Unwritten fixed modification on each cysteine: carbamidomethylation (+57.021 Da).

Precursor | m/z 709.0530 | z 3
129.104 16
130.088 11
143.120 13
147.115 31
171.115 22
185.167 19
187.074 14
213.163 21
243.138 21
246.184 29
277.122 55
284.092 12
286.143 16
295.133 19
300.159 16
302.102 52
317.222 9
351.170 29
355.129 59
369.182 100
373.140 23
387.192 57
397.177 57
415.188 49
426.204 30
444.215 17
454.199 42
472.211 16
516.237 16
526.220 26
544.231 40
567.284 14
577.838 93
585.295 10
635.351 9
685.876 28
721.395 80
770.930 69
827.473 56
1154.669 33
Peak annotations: 577.838 = y11++; 721.395 = y14++; 770.930 = y15++; 355.129 = b4-H2O; 387.192 = internal VATD; 827.473 = y16++; 302.102 = internal DAD; 454.199 = b5-H2O; 1154.669 = y11; 147.115 = y1; 246.184 = y2; 685.876 = y13++; 373.140 = b4; 171.115 = internal VA; 213.163 = internal VL; 185.167 = internal VL-CO; 444.215 = a5; 129.104 = y1-H2O; 472.211 = b5; 286.143 = internal ADV; 567.284 = b6-H2O; 187.074 = b2; 143.120 = internal VA-CO; 130.088 = y1-NH3; 585.295 = b6; 317.222 = y3; 635.351 = y12++
Best candidate: EGADVLVATDPDADRLGIAVK
Posterior probability: 95%
PTMs: none | Calculated monoisotopic mass: 2124.1063 Da | Precursor neutral mass: 2124.137 Da

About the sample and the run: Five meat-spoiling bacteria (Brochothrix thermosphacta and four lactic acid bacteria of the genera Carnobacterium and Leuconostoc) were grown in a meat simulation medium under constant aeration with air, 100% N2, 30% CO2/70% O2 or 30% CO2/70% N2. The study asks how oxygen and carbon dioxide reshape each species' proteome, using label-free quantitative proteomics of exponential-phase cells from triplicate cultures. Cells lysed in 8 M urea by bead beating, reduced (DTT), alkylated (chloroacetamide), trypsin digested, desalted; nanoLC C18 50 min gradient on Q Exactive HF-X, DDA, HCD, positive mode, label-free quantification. Recorded for this sample: material: bacterial cells; medium: meat simulation medium; time: exponential growth phase. Peptides were produced with trypsin as the protease. These are HCD spectra acquired on Q Exactive HF-X.